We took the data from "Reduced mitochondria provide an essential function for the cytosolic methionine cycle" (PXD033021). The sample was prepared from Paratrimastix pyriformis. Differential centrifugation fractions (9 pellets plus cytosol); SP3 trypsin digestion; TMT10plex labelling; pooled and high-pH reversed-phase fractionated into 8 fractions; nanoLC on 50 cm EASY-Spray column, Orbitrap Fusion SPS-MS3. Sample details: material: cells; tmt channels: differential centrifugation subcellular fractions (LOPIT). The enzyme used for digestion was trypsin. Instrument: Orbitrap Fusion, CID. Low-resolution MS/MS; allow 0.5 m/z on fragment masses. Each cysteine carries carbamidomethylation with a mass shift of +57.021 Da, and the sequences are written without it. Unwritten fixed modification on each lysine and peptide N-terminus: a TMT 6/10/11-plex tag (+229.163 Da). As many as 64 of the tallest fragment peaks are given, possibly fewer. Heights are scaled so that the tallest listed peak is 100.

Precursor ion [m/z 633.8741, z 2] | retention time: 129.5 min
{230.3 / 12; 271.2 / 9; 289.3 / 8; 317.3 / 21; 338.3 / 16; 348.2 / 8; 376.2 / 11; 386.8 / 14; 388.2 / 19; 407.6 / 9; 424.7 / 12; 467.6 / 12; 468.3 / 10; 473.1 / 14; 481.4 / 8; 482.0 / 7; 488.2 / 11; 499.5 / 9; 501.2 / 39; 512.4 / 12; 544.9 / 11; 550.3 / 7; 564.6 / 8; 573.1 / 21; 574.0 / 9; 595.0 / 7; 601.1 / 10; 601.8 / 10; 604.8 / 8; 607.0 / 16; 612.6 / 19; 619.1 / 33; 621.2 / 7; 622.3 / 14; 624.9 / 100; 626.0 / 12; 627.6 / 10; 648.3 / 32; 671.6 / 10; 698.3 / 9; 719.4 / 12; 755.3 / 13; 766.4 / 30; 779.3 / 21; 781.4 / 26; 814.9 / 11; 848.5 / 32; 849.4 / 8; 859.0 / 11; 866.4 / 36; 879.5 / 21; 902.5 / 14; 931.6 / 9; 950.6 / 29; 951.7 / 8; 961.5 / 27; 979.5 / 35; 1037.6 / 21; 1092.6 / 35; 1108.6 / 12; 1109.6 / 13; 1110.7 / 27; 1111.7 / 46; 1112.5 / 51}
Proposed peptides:
  SAIFMSLLR: 0.99
PTMs: only the fixed ones
Formula: C55[13C]4H100N13[15N]O14S
Mass error: -2.5 ppm
Cleavages seen: 8 of 8
From protein: E3 ubiquitin-protein ligase (PAPYR_5673, A0ABQ8UGX6)
Residues: 838-846
Protein's organism: Paratrimastix pyriformis
Precursor neutral mass: 1265.734 Da
Stretches of unproven order: none
Explained peaks:
m/z 271.2: y2-NH3
m/z 289.3: a1
m/z 317.3: b1
m/z 388.2: b2
m/z 473.1: a3
m/z 488.2: y4
m/z 501.2: b3
m/z 619.1: y5
m/z 624.9: parent-H2O++
m/z 648.3: b4
m/z 766.4: y6
m/z 779.3: b5
m/z 848.5: b6-H2O
m/z 849.4: b6-H2O isotope
m/z 866.4: b6
m/z 879.5: y7
m/z 950.6: y8
m/z 951.7: y8 isotope
m/z 961.5: b7-H2O
m/z 979.5: b7
m/z 1092.6: b8